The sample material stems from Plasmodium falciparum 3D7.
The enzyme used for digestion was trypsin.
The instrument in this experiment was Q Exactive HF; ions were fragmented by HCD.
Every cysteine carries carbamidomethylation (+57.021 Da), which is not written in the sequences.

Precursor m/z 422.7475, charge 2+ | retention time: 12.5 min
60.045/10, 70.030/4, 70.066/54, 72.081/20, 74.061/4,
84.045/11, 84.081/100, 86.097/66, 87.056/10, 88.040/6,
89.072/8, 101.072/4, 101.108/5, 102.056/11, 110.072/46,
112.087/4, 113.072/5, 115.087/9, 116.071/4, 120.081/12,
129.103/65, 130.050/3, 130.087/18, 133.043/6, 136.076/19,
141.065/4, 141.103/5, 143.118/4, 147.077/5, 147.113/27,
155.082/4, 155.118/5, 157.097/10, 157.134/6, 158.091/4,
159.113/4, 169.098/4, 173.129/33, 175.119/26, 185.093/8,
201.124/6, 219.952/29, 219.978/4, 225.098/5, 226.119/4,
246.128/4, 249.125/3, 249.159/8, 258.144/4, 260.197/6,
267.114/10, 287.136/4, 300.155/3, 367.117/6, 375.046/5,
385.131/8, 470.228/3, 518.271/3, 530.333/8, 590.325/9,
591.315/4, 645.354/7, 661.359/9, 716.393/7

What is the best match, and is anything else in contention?
KADIIER, probability 99%

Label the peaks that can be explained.
175.12 (y1+), 530.33 (y4+), 645.35 (y5+), 716.39 (y6+), 158.09 (y1-NH3+), 287.14 (y2-NH3+), 101.11 (a1+), 84.05 (imm. E-H2O), 84.08 (imm. K-NH3), 86.10 (imm. L/I), 88.04 (imm. D), 102.06 (imm. E), 112.09 (imm. R-NH3)

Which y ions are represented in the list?
y1, y4, y5 and y6.

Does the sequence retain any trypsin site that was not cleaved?
Cleavage was missed after K1, for a total of 1.

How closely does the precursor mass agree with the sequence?
Referenced to the computed m/z of 422.7480, the error is -1.1 ppm.

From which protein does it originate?
RNA helicase (PF3D7_0810600, Q8IAU1), residues 657 to 663.